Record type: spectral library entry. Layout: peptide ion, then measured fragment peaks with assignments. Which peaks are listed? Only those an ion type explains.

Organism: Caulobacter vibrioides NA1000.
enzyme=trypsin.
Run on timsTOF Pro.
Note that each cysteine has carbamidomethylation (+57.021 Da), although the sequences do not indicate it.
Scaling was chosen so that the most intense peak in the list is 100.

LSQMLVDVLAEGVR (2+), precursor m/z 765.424
    311.168; 9 "b3-H2O"
    329.182; 32 "b3"
    331.211; 13 "y3"
    432.226; 12 "a4"
    460.223; 29 "b4"
    460.252; 15 "y4"
    531.290; 35 "y5"
    555.297; 14 "b5-H2O"
    573.310; 16 "b5"
    644.373; 41 "y6"
    665.356; 7 "y12^2"
    743.434; 29 "y7"
    858.467; 100 "y8"
    957.539; 77 "y9"
    1070.620; 34 "y10"
    1201.663; 34 "y11"
Probability: 0.99

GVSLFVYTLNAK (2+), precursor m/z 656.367
    339.202; 7 "b4-H2O"
    364.189; 9 "int VYT"
    445.282; 10 "y4"
    511.251; 11 "int FVYT"
    546.323; 74 "y5"
    709.387; 50 "y6"
    808.457; 100 "y7"
    955.537; 65 "y8"
    1068.605; 12 "y9"
    1155.635; 7 "y10"
Probability: 0.99

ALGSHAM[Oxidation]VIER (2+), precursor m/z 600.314
    466.246; 17 "b5"
    516.312; 11 "y4"
    537.287; 11 "b6"
    564.803; 32 "y10^2"
    1015.496; 100 "y9"
Probability: 0.99

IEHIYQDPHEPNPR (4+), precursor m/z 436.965
    235.120; 8 "int PH"
    239.114; 15 "int EH-CO"
    255.142; 10 "y2-NH3"
    267.107; 31 "int EH"
    272.167; 24 "y2"
    309.152; 8 "int PNP"
    380.191; 45 "b3"
    423.715; 8 "y7^2"
    483.267; 100 "y4"
    493.275; 8 "b4"
    594.289; 14 "y5-H2O"
    612.306; 70 "y5"
    749.368; 66 "y6"
    846.423; 29 "y7"
Probability: 0.99

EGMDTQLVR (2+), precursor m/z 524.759
    274.188; 20 "y2"
    300.101; 17 "b3-H2O"
    348.120; 5 "int MDT"
    387.271; 46 "y3"
    415.130; 5 "b4-H2O"
    431.732; 4 "y7^2"
    497.319; 5 "y4-H2O"
    498.306; 14 "y4-NH3"
    515.330; 52 "y4"
    516.178; 17 "b5-H2O"
    598.368; 3 "y5-H2O"
    616.379; 100 "y5"
    713.393; 38 "y6-H2O"
    714.380; 9 "y6-NH3"
    731.406; 89 "y6"
    757.327; 4 "b7-H2O"
    862.447; 20 "y7"
    919.463; 20 "y8"
Probability: 0.99